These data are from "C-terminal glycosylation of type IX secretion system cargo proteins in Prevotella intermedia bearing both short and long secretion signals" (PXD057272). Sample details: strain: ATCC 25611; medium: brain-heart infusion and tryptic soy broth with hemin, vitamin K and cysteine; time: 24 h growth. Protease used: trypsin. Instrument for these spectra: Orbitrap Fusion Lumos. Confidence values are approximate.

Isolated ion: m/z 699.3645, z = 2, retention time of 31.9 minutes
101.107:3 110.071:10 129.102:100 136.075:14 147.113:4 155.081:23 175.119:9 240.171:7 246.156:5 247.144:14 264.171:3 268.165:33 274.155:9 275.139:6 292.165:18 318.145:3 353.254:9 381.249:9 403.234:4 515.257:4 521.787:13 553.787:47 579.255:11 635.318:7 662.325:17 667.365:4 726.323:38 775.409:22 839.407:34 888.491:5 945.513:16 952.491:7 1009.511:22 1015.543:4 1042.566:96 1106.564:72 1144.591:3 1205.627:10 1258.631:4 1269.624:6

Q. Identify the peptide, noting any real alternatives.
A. KYPGIIFQM[Oxidation]ER - 0.99

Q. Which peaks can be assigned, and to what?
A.
175.12	y1 +R
579.26	y4 +QM[Oxidation]E
726.32	y5 +F
839.41	y6 +I
952.49	y7 +I
1009.51	y8 +G
1106.56	y9 +P
553.79	y9++
1269.62	y10 +Y
635.32	y10++
292.17	b2 +KY
515.26	y4-CH4SO
662.33	y5-CH4SO
775.41	y6-CH4SO
888.49	y7-CH4SO
945.51	y8-CH4SO
1042.57	y9-CH4SO
521.79	y9-CH4SO++
1205.63	y10-CH4SO
274.16	b2-H2O
275.14	b2-NH3
101.11	a1
264.17	a2
667.37	prec-CH4SO++
155.08	int PG
268.17	int PGI
318.15	int YPG
381.25	int PGII
136.08	imm Y

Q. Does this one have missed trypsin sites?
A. Missed cleavages: 1; C-terminal to K1.

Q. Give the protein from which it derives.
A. Probable ATP-binding protein YbiT (CTM46_06335, A0A2D3LKL1), residues 305 to 315 (not unique: other genes encoding it, 12).

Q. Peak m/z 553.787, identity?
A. The peak at m/z 553.787 is y9++: the last 9 residues (PGIIFQMER), charge 2+.